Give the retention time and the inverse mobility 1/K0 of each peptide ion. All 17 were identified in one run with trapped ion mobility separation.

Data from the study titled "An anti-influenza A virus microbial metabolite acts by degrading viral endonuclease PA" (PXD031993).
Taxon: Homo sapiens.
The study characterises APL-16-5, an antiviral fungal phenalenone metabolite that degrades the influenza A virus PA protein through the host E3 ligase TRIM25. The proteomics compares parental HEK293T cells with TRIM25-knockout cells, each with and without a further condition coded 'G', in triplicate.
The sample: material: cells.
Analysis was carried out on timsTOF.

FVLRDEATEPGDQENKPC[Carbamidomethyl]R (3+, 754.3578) RT 19.6 min; 1/K0 = 0.937
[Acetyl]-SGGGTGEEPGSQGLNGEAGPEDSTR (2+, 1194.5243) RT 21.8 min; 1/K0 = 1.225
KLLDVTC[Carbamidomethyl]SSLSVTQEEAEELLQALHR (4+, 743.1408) RT 82.7 min; 1/K0 = 0.997
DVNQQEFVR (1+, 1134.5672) RT 21.6 min; 1/K0 = 1.228
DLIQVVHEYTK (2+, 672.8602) RT 54.7 min; 1/K0 = 1.015
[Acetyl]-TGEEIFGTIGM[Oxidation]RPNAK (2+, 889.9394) RT 45.6 min; 1/K0 = 1.139
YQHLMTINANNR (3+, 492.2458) RT 20.8 min; 1/K0 = 0.797
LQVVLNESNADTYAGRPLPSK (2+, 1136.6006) RT 41.4 min; 1/K0 = 1.308
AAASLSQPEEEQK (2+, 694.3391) RT 10.9 min; 1/K0 = 0.970
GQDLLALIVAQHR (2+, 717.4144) RT 65.4 min; 1/K0 = 1.069
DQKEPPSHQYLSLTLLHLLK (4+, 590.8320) RT 67.7 min; 1/K0 = 0.895
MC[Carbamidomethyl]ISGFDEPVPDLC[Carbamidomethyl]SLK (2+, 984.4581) RT 71.3 min; 1/K0 = 1.173
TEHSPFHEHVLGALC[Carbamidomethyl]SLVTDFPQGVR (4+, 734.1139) RT 70.7 min; 1/K0 = 0.930
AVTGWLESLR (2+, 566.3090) RT 59.8 min; 1/K0 = 0.902
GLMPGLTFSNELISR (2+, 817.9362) RT 75.0 min; 1/K0 = 1.077
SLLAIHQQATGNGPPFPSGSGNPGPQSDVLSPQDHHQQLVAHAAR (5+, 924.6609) RT 45.3 min; 1/K0 = 1.101
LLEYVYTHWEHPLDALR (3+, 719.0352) RT 68.4 min; 1/K0 = 0.948